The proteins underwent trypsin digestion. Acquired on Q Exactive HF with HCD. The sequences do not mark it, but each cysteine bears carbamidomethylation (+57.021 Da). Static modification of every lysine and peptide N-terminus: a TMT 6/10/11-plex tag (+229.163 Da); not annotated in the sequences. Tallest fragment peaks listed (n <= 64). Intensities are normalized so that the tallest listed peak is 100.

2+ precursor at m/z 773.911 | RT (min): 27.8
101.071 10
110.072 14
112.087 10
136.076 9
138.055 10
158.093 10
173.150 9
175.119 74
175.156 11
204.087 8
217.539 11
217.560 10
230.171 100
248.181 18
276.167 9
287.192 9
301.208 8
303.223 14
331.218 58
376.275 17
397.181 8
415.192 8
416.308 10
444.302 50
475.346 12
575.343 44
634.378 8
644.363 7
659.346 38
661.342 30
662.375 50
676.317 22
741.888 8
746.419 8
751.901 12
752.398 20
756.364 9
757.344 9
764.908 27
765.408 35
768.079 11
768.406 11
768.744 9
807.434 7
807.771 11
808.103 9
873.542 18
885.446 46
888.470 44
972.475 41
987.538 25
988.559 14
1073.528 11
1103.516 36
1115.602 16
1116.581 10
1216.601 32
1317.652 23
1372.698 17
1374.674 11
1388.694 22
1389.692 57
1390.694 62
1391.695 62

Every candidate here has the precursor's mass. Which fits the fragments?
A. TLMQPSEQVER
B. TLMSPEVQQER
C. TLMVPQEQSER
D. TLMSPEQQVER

B (TLMSPEVQQER). In terms of matched b and y ions, the counts are 8 for A, 14 for B, 8 for C and 12 for D.

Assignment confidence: near certain, 99%
Matched peaks: 101.071 is immonium Q | 112.087 is immonium R-NH3 | 158.093 is y1-NH3 | 175.119 is y1 | 230.171 is whole tag | 303.223 is a1 | 331.218 is b1 | 415.192 is y3-NH3 | 416.308 is a2 | 444.302 is b2 | 575.343 is b3 | 634.378 is a4 | 644.363 is b4-H2O | 659.346 is y5 | 662.375 is b4 | 764.908 is precursor-H2O++ | 765.408 is precursor-H2O++ isotope | 885.446 is y7 | 888.470 is b6 | 972.475 is y8 | 987.538 is b7 | 1103.516 is y9 | 1115.602 is b8 | 1216.601 is y10 | 1372.698 is b10